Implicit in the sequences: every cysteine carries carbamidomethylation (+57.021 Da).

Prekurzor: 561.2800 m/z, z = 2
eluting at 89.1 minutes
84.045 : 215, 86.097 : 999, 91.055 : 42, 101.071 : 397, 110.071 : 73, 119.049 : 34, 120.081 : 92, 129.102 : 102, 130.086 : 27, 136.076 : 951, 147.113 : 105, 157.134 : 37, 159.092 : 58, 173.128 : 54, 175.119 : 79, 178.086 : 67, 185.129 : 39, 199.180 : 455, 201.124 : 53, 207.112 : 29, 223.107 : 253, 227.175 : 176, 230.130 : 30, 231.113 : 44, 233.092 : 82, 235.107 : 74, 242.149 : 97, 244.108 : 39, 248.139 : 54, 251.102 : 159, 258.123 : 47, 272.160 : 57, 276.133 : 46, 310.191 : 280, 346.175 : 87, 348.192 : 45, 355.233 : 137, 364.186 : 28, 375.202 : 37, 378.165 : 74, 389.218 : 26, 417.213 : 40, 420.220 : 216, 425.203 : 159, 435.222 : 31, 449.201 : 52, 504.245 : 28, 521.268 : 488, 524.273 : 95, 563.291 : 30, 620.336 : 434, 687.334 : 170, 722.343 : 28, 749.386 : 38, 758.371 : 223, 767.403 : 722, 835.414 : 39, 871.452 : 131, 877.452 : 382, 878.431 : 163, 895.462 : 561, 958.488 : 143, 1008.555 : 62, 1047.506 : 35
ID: YSLAYVDYK (secure, 99%)
Share of listed intensity explained: 40%
Taxon: Rattus norvegicus
Precursor neutral mass: 1120.545 Da
Fragment assignments:
147.113 → y1
425.203 → y3
524.273 → y4
687.334 → y5
758.371 → y6
871.452 → y7
958.488 → y8
251.102 → b2
364.186 → b3
435.222 → b4
129.102 → y1-H2O
130.086 → y1-NH3
233.092 → b2-H2O
346.175 → b3-H2O
417.213 → b4-H2O
223.107 → a2
272.160 → internal SLA
348.192 → internal LAY
378.165 → internal YVD
449.201 → internal AYVD
86.097 → imm(L/I)
136.076 → imm(Y)
Probable co-eluting peptide: LLQFVTGTSR, 2+, precursor 561.32. Ions: y1 175.119, b2 227.175, b3 355.233, y4 420.220, y5 521.268, y6 620.336, y7 767.403, y8 895.462

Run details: Biological source: Rattus norvegicus. Protein cleavage by trypsin. The mass spectrometer was Q Exactive.